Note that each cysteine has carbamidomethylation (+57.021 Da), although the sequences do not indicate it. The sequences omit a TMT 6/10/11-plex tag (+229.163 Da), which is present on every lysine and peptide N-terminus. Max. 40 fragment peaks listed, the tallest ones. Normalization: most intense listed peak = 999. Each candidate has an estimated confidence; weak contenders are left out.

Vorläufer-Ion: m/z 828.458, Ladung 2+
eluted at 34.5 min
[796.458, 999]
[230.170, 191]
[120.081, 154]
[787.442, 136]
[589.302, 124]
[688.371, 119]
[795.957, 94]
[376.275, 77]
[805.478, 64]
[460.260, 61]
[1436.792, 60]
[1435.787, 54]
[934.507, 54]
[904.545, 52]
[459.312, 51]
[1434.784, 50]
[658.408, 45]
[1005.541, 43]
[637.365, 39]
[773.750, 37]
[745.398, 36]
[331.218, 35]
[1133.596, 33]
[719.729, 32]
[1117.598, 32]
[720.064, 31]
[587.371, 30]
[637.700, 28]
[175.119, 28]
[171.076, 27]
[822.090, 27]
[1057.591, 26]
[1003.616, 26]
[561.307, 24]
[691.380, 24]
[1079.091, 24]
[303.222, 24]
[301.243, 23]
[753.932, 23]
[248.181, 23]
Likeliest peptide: TEEVVFAQM[Oxidation]K (high)
PTMs: oxidation on M9
Molecular formula: C68[13C]8H124N14[15N]2O22S
Intensity explained: 77%
Bonds covered: 9 of 9
Fragment ions:
120.081	imm F
230.170	cleaved tag
303.222	a_1+
331.218	b_1+
376.275	y_1+
459.312	y_2-CH4SO+
460.260	b_2+
561.307	a_3+
587.371	y_3-CH4SO+
589.302	b_3+
658.408	y_4-CH4SO+
688.371	b_4+
787.442	b_5+
796.458	p-CH4SO++
805.478	y_5-CH4SO+
904.545	y_6-CH4SO+
934.507	b_6+
1003.616	y_7-CH4SO+
1005.541	b_7+
1133.596	b_8+

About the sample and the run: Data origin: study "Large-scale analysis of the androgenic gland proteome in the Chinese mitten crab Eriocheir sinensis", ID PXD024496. The biological source of the sample is Eriocheir sinensis. Androgenic glands ground in liquid nitrogen, sonicated in lysis buffer, proteins digested; peptides likely fractionated and analysed by LC-MS/MS on a Q Exactive HF. Recorded for this sample: material: androgenic gland. The protease used was trypsin. Fragment spectra were generated by HCD and measured on Q Exactive HF.